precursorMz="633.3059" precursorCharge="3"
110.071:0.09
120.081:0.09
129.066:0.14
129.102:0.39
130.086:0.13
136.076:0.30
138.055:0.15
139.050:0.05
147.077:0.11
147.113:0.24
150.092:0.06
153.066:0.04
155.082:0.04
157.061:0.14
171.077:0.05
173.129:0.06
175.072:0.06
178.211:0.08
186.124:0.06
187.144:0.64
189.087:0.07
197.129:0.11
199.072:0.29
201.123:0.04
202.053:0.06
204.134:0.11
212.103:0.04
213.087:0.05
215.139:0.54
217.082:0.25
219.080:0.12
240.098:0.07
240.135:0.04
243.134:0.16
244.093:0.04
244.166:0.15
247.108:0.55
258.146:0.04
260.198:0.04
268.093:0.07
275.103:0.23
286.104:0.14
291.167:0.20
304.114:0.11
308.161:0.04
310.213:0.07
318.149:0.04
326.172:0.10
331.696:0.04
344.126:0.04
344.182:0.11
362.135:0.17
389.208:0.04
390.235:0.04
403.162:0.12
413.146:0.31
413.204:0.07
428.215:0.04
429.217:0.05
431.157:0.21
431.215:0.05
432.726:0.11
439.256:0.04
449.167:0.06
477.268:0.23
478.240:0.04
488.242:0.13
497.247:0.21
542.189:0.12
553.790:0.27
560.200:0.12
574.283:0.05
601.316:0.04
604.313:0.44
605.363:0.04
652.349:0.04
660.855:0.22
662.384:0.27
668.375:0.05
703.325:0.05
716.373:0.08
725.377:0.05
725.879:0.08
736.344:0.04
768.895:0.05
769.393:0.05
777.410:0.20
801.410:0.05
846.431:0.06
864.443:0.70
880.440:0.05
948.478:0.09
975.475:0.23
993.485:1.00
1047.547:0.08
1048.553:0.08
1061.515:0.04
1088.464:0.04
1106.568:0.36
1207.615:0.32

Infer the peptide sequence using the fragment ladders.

The precursor is at m/z 633.3059, its charge is 3+, and its neutral mass is 1896.896 Da.

The y series is read from the C-terminus and starts from water plus a proton (19.018):
y1 147.113: +128.095 = K
y2 204.134: +57.021 = G
y3 291.167: +87.033 = S
y4 390.235: +99.068 = V
y5 477.268: +87.033 = S
y6 605.363: +128.095 = K
y7 662.384: +57.021 = G
y8 777.410: +115.026 = D
y9 864.443: +87.033 = S
y10 993.485: +129.042 = E
y11 1106.568: +113.083 = L/I
y12 1207.615: +101.047 = T
Difference between MH+ and the last y ion: 690.29 = an unassigned stretch

b ladder as read from the N-terminus, with a proton (1.007) as the base:
b ion 275.103: +274.096 = an unassigned stretch
b ion 362.135: +87.032 = S
b ion 449.167: +87.032 = S

Joining the ladders at b 449.167 and y 1207.615: 242.13 = a mass that would fit E + L/I, or K + N

These singly charged ions give only part of the sequence: [274.096]SS[242.13]TLESDGKSVSGK. L = Leu or Ile.

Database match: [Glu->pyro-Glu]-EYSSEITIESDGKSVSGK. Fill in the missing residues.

- [Glu->pyro-Glu]-EY: calculated 274.095, observed 274.096
- EI: calculated 242.127, observed 242.13
The whole peptide comes to 1896.895 Da, against 1896.896 measured.

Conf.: 99%
Identified fragments: 147.113 -> y1 | 204.134 -> y2 | 291.167 -> y3 | 390.235 -> y4 | 477.268 -> y5 | 605.363 -> y6 | 662.384 -> y7 | 331.696 -> y7^2 | 777.410 -> y8 | 389.208 -> y8^2 | 864.443 -> y9 | 432.726 -> y9^2 | 993.485 -> y10 | 497.247 -> y10^2 | 1106.568 -> y11 | 553.790 -> y11^2 | 1207.615 -> y12 | 604.313 -> y12^2 | 660.855 -> y13^2 | 725.377 -> y14^2 | 768.895 -> y15^2 | 275.103 -> b2 | 362.135 -> b3 | 449.167 -> b4 | 129.102 -> y1-H2O | 130.086 -> y1-NH3 | 186.124 -> y2-H2O | 846.431 -> y9-H2O | 975.475 -> y10-H2O | 488.242 -> y10-H2O^2 | 716.373 -> y14-H2O^2 | 344.126 -> b3-H2O | 431.157 -> b4-H2O | 560.200 -> b5-H2O | 247.108 -> a2 | 147.077 -> SS-CO internal | 157.061 -> SS-H2O internal | 175.072 -> SS internal | 187.144 -> IT-CO internal | 189.087 -> SE-CO internal | 197.129 -> IT-H2O internal | 199.072 -> SE-H2O internal | 215.139 -> IT internal | 217.082 -> SE internal | 243.134 -> EI internal | 286.104 -> SSE-H2O internal | 304.114 -> SSE internal | 326.172 -> EIT-H2O internal | 344.182 -> EIT internal | 431.215 -> SEIT internal | 136.076 -> imm(Y) | 725.879 -> y14^2 isotope | 769.393 -> y15^2 isotope